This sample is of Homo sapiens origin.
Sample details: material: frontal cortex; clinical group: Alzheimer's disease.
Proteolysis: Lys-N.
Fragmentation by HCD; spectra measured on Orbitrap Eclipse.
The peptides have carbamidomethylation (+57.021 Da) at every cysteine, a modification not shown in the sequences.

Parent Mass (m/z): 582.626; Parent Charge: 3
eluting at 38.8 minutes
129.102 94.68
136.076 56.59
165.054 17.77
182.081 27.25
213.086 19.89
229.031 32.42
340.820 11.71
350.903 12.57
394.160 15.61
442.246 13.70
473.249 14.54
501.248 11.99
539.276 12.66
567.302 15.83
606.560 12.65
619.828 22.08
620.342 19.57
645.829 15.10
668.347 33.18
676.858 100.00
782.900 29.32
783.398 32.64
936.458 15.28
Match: KGEWKPRQIDNPDY (confidence 90%)
Mods: none
Monoisotopic mass: 1744.8533 Da
Bond coverage: 4 of 13
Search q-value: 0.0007
From protein: Calreticulin (CALR, P27797)
Matched peaks: 182.081 y1 +Y, 394.160 y3 +PD, 501.248 b4, 619.828 b10++, 676.858 b11++ +N, 782.900 b13++ +PD, 668.347 b11-NH3++, 473.249 a4, 213.086 int. PD, 136.076 Imm-Y, 783.398 b13++ isotope